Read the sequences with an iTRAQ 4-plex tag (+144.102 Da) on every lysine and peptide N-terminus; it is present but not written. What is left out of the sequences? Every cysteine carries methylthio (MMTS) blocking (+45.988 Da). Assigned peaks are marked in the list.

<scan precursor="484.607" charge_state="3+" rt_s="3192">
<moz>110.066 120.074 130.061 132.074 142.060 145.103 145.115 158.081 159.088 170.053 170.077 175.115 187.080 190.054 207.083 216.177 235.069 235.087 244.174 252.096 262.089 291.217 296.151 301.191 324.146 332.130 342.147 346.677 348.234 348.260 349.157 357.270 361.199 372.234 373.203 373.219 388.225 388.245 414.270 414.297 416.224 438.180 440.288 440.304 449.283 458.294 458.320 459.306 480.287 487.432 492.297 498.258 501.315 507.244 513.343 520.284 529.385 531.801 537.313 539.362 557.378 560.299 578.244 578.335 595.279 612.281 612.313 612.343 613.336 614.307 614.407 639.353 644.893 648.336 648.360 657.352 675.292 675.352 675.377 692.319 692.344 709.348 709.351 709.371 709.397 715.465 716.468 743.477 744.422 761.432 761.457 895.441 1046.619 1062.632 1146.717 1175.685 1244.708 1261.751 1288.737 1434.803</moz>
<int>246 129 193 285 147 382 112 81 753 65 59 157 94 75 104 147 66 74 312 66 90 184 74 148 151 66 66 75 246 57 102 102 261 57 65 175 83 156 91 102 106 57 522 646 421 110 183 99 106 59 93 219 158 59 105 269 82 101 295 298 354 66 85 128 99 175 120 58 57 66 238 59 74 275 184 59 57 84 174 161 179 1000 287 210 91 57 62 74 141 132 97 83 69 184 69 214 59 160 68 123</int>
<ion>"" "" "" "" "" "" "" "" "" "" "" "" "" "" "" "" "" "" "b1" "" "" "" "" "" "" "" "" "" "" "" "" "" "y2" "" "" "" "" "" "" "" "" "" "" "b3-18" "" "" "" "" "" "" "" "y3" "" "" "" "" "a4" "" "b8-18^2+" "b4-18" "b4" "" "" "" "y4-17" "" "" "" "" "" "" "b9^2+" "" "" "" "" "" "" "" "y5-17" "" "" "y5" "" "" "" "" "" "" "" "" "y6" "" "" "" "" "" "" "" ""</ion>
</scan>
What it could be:
- VLTVWPNHWR (0.99)
PTMs: only the fixed ones | Chemical formula: C67[13C]3H102N19[15N]O14 | Calculated monoisotopic mass: 1450.7955 Da | Backbone bonds with an ion: 6 of 9 | Stretches of unproven order: L2-V4, P6-N7

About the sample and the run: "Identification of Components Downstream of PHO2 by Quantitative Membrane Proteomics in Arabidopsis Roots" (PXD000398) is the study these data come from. The specimen is from Arabidopsis thaliana. Experimental condition: material: root; fraction: SCX fraction 48. Protease: trypsin. The mass spectrometer used for acquisition was TripleTOF 5600.